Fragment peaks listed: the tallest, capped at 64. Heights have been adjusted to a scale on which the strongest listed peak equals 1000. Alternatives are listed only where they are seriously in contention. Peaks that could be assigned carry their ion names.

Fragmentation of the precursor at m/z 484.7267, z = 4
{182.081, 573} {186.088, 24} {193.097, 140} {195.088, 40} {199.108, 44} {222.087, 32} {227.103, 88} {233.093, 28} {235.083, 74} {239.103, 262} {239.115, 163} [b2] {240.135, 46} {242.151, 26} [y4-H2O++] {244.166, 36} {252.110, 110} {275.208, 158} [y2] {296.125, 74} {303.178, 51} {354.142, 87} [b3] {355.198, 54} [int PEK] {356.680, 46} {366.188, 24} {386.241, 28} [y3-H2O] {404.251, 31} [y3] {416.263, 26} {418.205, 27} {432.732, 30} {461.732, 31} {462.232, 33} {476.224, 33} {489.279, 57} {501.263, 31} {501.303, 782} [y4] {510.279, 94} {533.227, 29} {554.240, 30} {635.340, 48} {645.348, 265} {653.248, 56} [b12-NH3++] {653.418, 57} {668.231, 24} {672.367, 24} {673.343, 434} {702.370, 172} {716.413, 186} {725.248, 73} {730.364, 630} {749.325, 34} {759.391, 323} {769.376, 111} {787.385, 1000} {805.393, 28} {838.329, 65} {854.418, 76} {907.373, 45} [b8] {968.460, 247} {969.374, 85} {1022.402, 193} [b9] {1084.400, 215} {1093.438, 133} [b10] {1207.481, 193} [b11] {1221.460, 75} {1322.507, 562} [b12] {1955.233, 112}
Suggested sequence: THDMIGHDDANDIPEKK
Estimated probability: 0.99
Alternatives: none
Error: -0.8 ppm; Intensity explained: 28%; From protein: Regulator of Ty1 transposition protein 103 (RTT103, Q05543); Species: Saccharomyces cerevisiae; Residues the ladder does not order: T1-H2, M4-D8

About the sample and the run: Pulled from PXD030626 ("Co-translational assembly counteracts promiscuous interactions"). The sample was taken from Saccharomyces cerevisiae. Experimental condition: material: affinity pull-down eluate. The proteins had been digested by trypsin. The instrument was Orbitrap Fusion Lumos. Fragments with a clear isotope pattern were recalculated as singly charged ions.